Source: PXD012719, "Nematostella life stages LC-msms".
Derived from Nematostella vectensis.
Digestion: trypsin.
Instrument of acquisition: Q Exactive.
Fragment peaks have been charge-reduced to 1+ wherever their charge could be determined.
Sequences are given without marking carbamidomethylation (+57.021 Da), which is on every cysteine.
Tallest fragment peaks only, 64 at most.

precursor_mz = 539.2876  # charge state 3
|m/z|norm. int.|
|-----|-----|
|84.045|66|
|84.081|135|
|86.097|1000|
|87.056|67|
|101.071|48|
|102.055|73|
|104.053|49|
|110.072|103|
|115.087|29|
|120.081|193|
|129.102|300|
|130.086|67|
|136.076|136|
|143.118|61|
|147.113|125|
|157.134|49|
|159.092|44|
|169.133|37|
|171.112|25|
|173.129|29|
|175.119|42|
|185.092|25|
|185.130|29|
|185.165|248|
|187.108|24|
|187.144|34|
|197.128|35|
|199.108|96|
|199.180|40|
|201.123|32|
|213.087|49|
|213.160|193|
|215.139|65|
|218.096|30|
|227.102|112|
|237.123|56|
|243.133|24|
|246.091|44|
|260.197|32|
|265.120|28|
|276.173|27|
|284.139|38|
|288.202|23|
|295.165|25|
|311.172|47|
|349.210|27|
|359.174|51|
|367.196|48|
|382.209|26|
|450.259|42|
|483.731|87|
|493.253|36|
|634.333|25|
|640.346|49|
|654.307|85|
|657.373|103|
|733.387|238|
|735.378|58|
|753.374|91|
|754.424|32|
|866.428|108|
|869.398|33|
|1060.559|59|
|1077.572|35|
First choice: FKAPVNPEPWTTTK [very high, 99%]
Modifications: none
Molecular formula: C76H114N18O21
Precursor error: +0.2 ppm
Explained intensity: 36%
Cleavages seen: 7 of 13
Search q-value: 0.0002
Precursor neutral mass: 1614.841 Da
Order taken from the database: F1-K2, A3-N6, P9-W10
Peak assignments: 147.113 [y1]; 349.210 [y3]; 450.259 [y4]; 733.387 [y6]; 367.196 [y6²⁺]; 276.173 [b2]; 657.373 [b6]; 754.424 [b7]; 634.333 [b11²⁺]; 735.378 [b13²⁺]; 129.102 [y1-H2O]; 130.086 [y1-NH3]; 640.346 [b6-NH3]; 866.428 [b8-NH3]; 311.172 [internal PVN]; 382.209 [internal APVN]; 84.045 [imm(E-H2O)]; 84.081 [imm(K-NH3)]; 87.056 [imm(N)]; 102.055 [imm(E)]; 120.081 [imm(F)]; 159.092 [imm(W)]